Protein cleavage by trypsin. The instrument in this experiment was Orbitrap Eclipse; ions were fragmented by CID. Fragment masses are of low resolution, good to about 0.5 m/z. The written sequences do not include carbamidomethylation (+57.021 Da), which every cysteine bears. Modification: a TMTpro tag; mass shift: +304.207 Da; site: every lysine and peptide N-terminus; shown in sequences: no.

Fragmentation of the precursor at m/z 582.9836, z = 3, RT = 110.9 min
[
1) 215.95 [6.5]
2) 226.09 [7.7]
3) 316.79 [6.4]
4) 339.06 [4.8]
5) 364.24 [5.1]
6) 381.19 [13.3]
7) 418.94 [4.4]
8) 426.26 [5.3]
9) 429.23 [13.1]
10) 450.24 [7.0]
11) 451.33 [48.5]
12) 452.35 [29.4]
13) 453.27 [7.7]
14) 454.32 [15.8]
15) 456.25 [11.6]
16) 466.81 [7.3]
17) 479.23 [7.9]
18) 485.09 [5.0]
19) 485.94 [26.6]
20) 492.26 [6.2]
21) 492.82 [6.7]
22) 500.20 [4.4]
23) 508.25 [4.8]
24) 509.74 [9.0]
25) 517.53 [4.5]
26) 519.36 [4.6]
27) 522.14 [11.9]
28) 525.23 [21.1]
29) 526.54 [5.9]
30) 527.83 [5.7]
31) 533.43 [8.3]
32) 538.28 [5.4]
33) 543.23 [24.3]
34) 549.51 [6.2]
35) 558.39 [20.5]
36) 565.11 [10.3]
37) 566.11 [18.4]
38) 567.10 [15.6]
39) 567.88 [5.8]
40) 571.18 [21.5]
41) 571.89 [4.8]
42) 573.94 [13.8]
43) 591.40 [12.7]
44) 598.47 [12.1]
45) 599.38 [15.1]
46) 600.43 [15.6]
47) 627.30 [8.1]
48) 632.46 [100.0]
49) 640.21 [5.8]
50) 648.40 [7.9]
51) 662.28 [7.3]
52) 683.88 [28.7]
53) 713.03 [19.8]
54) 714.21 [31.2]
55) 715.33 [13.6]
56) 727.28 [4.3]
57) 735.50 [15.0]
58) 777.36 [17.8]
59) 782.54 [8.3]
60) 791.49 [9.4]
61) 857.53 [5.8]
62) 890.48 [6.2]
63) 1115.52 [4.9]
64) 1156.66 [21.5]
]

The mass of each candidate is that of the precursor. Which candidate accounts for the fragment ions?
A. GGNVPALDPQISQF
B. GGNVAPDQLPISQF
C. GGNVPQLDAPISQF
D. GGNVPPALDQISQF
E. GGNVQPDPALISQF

C, i.e. GGNVPQLDAPISQF. b and y ions that find a matching peak: 5 for A, 7 for B, 11 for C, 5 for D and 7 for E.

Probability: 99%
Explained peaks:
* 364.24 = y3-17
* 381.19 = y3
* 429.23 = b6(2+)
* 485.94 = b7(2+)
* 533.43 = b3
* 543.23 = b8(2+)
* 591.40 = y5
* 627.30 = b10(2+)
* 632.46 = b4
* 662.28 = y6
* 683.88 = b11(2+)
* 777.36 = y7
* 782.54 = b13-18(2+)
* 791.49 = b13(2+)
* 857.53 = b6
* 890.48 = y8
* 1115.52 = y10
* 1156.66 = b9